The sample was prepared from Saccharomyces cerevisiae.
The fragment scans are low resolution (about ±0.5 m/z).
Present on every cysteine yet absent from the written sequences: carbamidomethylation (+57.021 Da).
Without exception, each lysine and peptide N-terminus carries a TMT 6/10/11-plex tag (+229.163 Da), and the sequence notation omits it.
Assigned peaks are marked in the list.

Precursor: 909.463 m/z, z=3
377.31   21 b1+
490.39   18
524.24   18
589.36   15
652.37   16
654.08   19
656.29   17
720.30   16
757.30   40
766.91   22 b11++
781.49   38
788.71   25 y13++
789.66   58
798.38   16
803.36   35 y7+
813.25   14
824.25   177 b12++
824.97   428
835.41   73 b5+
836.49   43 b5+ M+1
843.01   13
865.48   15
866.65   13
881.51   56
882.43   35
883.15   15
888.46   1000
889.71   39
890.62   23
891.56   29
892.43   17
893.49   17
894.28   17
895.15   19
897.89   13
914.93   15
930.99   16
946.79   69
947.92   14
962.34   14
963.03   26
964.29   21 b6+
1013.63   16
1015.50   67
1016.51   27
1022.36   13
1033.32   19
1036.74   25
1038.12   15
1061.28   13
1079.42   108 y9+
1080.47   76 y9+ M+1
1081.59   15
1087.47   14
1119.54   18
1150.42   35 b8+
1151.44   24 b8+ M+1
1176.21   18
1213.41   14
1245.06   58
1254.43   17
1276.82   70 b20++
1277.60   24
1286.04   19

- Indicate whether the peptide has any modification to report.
  Yes. Modification(s): oxidation on M13.

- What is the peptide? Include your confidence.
  FLVMDEADRLLDM[+15.9949]EFGPVLDR - 0.99